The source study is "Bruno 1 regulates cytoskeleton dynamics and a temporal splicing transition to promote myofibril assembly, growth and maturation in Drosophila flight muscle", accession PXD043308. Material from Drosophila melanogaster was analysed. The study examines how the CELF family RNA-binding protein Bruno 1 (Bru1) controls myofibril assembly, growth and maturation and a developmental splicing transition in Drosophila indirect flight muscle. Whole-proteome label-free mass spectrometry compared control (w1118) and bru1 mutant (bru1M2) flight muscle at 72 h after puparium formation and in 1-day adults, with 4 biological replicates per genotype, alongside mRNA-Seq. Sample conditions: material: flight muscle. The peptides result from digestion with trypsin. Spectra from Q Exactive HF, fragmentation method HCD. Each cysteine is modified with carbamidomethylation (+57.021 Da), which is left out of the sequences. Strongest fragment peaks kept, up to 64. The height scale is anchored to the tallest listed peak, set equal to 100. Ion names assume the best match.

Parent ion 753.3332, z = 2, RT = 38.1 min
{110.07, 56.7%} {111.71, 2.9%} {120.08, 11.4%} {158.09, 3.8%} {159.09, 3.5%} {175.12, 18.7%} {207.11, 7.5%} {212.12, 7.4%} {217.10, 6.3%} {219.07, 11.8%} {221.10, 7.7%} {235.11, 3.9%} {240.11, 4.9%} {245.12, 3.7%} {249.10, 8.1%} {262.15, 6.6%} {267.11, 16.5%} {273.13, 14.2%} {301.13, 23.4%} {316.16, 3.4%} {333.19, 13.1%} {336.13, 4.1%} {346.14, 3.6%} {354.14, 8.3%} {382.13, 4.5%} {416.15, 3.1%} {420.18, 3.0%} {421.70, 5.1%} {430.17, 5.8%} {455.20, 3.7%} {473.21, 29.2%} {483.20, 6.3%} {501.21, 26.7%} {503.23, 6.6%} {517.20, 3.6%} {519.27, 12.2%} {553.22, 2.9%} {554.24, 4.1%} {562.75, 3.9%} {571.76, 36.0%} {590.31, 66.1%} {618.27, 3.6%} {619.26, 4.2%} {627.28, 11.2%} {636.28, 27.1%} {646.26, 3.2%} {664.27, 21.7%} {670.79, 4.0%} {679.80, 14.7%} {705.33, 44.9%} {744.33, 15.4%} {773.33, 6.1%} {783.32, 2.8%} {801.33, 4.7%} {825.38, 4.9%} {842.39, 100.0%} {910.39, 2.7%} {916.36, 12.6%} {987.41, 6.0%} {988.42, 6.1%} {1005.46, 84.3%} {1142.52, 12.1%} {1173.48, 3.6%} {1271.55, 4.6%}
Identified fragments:
imm(H) 110.07
imm(F) 120.08
y1-NH3 158.09
imm(W) 159.09
y1 175.12
a2 207.11
b2-H2O 217.10
b2 235.11
y2-NH3 245.12
int. EH-H2O 249.10
y2 262.15
int. EH 267.11
int. HY-CO 273.13
int. HY 301.13
y3-NH3 316.16
y3 333.19
int. SEH-H2O 336.13
b3-H2O 346.14
int. SEH 354.14
int. YHD 416.15
y7++ 421.70
int. EHY 430.17
a4 473.21
b4-H2O 483.20
b4 501.21
y8++ 503.23
int. SEHY 517.20
y4 519.27
int. HYHD 553.22
y9-H2O++ 562.75
y9++ 571.76
y5 590.31
y10-H2O++ 627.28
y10++ 636.28
b5-H2O 646.26
b5 664.27
y11-H2O++ 670.79
y11++ 679.80
y6 705.33
precursor-H2O++ 744.33
b6-H2O 783.32
b6 801.33
y7 842.39
b7 916.36
b8 987.41
y8-NH3 988.42
y8 1005.46
y9 1142.52
b9 1173.48
y10 1271.55
Candidate peptides:
1. FSEHYHDAWASR, 99%
Molecular formula: C68H88N20O20
Bonds covered: 11 of 11
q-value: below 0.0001
Protein's organism: Drosophila melanogaster